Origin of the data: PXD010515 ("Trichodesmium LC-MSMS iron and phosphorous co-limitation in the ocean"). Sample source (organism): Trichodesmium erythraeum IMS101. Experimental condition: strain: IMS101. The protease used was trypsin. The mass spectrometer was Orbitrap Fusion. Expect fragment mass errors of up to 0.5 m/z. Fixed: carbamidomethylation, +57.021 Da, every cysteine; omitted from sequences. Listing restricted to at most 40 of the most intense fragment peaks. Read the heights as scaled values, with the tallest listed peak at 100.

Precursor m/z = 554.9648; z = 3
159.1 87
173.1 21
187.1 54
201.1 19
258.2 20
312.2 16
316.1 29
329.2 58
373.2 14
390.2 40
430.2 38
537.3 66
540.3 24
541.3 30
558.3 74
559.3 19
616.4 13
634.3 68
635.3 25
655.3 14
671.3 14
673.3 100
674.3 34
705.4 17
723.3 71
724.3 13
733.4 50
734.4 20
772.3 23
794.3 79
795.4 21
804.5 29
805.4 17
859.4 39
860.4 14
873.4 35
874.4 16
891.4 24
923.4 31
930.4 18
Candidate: KGLSTFVASVDQTPGR
Certainty: 99%
Runners-up: n/a
Elemental formula: C72H119N21O24
Backbone bonds with an ion: 8 of 15
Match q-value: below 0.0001
Species: Trichodesmium erythraeum
Neutral mass: 1661.873 Da
Residues whose order the peaks leave open: K1-F6, P14-R16
Matched peaks: y(6) (673.3); y(5) (558.3); b(6) (634.3); y(3) (329.2); b(7) (733.4); y(8) (859.4); y(4) (430.2); y(6) 13C (674.3); y(5)-NH3 (541.3); b(8) (804.5); b(6) 13C (635.3); b(9) (891.4); y(5)-H2O (540.3); y(7) (772.3); b(7) 13C (734.4); y(5) 13C (559.3); y(9) (930.4); b(8) 13C (805.4); a(7) (705.4); y(3)-NH3 (312.2); y(8) 13C (860.4); y(6)-H2O (655.3); b(6)-H2O (616.4)